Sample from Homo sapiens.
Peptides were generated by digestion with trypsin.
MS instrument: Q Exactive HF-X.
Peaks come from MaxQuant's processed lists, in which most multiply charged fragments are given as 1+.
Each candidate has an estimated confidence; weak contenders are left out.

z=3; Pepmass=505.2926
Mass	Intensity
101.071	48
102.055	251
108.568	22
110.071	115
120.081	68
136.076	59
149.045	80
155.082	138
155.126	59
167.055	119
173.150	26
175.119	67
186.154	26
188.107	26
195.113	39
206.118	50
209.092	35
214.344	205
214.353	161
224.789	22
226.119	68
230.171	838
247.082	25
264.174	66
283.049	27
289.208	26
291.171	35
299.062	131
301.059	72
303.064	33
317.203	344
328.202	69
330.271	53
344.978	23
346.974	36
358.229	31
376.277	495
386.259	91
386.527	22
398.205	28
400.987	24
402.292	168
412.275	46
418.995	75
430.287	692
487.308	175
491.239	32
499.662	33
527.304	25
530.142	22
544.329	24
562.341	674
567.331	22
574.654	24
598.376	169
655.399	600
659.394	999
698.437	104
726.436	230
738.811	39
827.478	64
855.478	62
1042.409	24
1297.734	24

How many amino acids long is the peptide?
Peptide length = 11 residues.

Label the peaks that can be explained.
ion	m/z
y1 +K[+229.1629]	376.277
y3 +GE	562.341
y4 +P	659.394
b1 +[+229.1629]-S	317.203
b2 +I	430.287
b4 +PA	598.376
b5 +G	655.399
b6 +A	726.436
b7 +E	855.478
y2-H2O	487.308
y3-H2O	544.329
b2-H2O	412.275
a1	289.208
a2	402.292
a6	698.437
a7	827.478
PG internal	155.082
PAG internal	226.119
immonium E	102.055
whole tag	230.171

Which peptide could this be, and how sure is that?
  [+229.1629]-SIPAGAEPGEK[+229.1629] (confidence 99%)

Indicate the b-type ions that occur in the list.
b1, b2, b4, b5, b6 and b7.

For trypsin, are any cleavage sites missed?
None were missed.

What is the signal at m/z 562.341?
The m/z 562.341 peak is y3, meaning the last 3 residues (GEK), charge 1+.

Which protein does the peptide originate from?
Jupiter microtubule associated homolog 2 (JPT2, Q9H910), residues 132 to 142.